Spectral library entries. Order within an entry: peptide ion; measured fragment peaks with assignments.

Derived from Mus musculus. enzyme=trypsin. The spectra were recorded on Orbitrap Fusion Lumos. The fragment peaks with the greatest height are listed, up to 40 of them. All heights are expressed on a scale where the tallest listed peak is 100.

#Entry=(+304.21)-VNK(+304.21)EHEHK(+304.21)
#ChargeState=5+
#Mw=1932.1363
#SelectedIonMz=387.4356
102.055 : 8 [immonium E]
110.072 : 74 [immonium H]
113.108 : 16
114.111 : 21
115.108 : 15
117.115 : 11
118.112 : 19
153.111 : 8
174.089 : 8
175.119 : 14
188.648 : 29
221.105 : 10
230.170 : 9
239.115 : 6 [internal EH-CO]
249.099 : 13 [internal EH-H2O]
267.110 : 16 [internal EH]
286.683 : 9
294.693 : 13 [y2++]
304.219 : 6
305.216 : 100 [whole tag]
350.211 : 7 [y3-H2O++]
369.258 : 13
376.289 : 17 [a1+]
404.284 : 45 [b1+]
427.746 : 9 [y4++]
428.272 : 14
428.787 : 6
434.260 : 6
451.321 : 38 [y1+]
475.817 : 9 [b3++]
483.263 : 6 [y5-H2O++]
498.316 : 7
500.314 : 7 [b2-H2O+]
507.322 : 8
509.323 : 12
518.325 : 7 [b2+]
540.343 : 10 [b4++]
572.360 : 19
588.383 : 25 [y2+]
717.424 : 7 [y3+]
//
Match probability: 0.99

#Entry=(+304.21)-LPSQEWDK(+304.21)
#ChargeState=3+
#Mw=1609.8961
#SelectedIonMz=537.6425
101.071 : 13 [immonium Q]
102.056 : 10 [immonium E]
136.077 : 3
157.062 : 2
159.092 : 63 [immonium W]
167.082 : 4
170.061 : 8
184.109 : 2
187.087 : 4
230.171 : 9
241.082 : 4
258.110 : 3 [internal QE]
270.126 : 5
285.088 : 4
292.691 : 4
295.142 : 4 [internal PSQ-H2O]
298.121 : 2
301.205 : 3
304.235 : 3
305.216 : 19 [whole tag]
313.152 : 3 [internal PSQ]
368.206 : 6 [y3-NH3++]
388.292 : 4
390.306 : 21 [a1+]
417.297 : 5
418.301 : 100 [b1+]
451.322 : 28 [y1+]
565.346 : 2
566.349 : 44 [y2+]
574.397 : 3
584.376 : 15 [b3-H2O+]
602.387 : 13 [b3+]
702.452 : 3 [a4+]
712.434 : 2 [b4-H2O+]
730.445 : 10 [b4+]
752.430 : 12 [y3+]
831.489 : 4 [a5+]
859.487 : 9 [b5+]
881.467 : 3 [y4+]
919.589 : 3
//
Match probability: 0.99

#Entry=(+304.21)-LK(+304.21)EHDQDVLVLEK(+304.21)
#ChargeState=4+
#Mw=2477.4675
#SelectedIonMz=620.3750
110.072 : 10 [immonium H]
120.081 : 9
136.076 : 4
185.165 : 4
230.171 : 10
249.124 : 5
277.119 : 6
305.215 : 7 [whole tag]
372.908 : 4 [b4+++]
388.289 : 3
411.249 : 17 [b5+++]
416.926 : 6
418.300 : 3 [b1+]
425.806 : 5 [b2++]
444.604 : 4
451.322 : 29 [y1+]
453.937 : 11 [b6+++]
486.275 : 5
486.604 : 9
490.328 : 19 [b3++]
491.943 : 3
492.278 : 100 [b7+++]
515.969 : 12
525.303 : 7 [b8+++]
558.857 : 8 [b4++]
562.351 : 4 [y2-H2O+]
580.365 : 25 [y2+]
598.392 : 12
616.371 : 13 [b5++]
659.851 : 5
660.351 : 8
693.450 : 20 [y3+]
737.914 : 29 [b7++]
761.457 : 7
773.447 : 3
787.450 : 9 [b8++]
792.520 : 7 [y4+]
1084.665 : 5
1319.719 : 4
1320.700 : 3
//
Match probability: 0.99